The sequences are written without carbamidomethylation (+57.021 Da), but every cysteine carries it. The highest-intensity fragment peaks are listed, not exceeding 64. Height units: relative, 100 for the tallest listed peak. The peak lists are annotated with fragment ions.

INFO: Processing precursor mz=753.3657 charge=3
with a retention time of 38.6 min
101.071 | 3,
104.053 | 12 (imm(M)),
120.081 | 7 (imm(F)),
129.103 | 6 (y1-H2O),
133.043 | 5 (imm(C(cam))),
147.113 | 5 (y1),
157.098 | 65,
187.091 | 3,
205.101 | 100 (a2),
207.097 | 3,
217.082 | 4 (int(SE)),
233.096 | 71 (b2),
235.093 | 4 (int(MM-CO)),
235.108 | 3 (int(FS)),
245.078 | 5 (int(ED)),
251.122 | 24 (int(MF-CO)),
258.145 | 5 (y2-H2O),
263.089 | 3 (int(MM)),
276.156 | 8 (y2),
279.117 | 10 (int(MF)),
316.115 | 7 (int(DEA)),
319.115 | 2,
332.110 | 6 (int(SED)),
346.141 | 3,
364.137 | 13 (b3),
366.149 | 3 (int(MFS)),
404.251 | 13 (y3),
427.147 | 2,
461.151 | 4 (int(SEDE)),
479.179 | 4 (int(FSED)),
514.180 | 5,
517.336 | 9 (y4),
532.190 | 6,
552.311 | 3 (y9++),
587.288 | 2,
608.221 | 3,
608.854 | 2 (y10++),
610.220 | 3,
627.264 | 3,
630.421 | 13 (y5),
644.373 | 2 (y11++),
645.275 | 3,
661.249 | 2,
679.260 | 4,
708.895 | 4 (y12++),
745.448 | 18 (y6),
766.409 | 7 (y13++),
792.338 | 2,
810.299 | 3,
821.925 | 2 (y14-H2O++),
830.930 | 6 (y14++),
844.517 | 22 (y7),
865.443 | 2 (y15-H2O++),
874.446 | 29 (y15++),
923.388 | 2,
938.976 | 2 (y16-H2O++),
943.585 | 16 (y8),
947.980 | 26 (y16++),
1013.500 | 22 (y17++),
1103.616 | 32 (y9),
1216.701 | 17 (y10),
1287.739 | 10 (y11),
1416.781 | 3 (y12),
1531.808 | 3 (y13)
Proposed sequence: TMMFSEDEALCVVDLLKEK, 99%
Modified residues: only the fixed ones; Monoisotopic mass: 2257.0680 Da; Protein match: Kinectin (KTN1, Q86UP2); Residues: 293-311; Protein's organism: Homo sapiens; Order not shown by the fragments: T1-M2

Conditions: Biological source: Homo sapiens. Experimental condition: clinical group: histologically normal; time: fetal; material: ovary; extract: basic reversed-phase peptide fractionation; method: basic reversed-phase fractionation, LTQ Orbitrap Velos; fraction: 18. Proteolytic enzyme: trypsin. Fragmentation | HCD.